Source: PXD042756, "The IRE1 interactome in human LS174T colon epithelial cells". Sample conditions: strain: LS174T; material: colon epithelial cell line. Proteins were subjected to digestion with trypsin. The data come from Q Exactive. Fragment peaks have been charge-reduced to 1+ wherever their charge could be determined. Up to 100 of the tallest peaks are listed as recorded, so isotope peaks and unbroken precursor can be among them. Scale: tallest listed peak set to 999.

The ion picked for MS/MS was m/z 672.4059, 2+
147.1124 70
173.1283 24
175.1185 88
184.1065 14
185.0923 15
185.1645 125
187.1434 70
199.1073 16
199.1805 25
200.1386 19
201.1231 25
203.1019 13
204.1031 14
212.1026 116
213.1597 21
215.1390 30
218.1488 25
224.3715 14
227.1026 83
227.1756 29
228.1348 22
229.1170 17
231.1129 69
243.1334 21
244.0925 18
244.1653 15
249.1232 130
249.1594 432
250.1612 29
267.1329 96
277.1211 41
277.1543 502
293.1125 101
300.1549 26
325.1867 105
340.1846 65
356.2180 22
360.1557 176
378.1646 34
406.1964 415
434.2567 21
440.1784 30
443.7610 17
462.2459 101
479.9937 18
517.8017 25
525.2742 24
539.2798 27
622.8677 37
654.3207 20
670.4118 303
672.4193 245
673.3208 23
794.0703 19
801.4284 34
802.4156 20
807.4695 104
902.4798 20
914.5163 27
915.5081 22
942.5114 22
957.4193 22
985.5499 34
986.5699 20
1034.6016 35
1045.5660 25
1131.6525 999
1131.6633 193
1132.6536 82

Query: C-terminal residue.
Lysine (K).

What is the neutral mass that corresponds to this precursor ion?
1342.797 Da, from (m/z − 1.00728) × 2.

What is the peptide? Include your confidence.
#1 VLPNIHPELLAK (prob. 99%)

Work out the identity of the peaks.
1131.6525: y10+
670.4118: y6+
185.1645: a2+
325.1867: internal-LPN
807.4695: y7+
462.2459: internal-PNIH
1132.6536: y10+ 13C
147.1124: y1+
340.1846: internal-PEL
622.8677: y11++
1034.6016: y9+
201.1231: y2-NH3+
517.8017: y9++
218.1488: y2+
356.2180: internal-ELL
213.1597: b2+
200.1386: y2-H2O+

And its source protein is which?
Core histone macro-H2A.1 (MACROH2A1, O75367), residues 105 to 116.

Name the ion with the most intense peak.
The m/z 1131.6525 peak is y10+, meaning the last 10 residues (PNIHPELLAK), charge 1+.

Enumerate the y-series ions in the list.
y1, y2, y6, y7, y9, y10 and y11.

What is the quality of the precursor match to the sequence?
The deviation from the calculated m/z of 672.4059 is 0.0 ppm.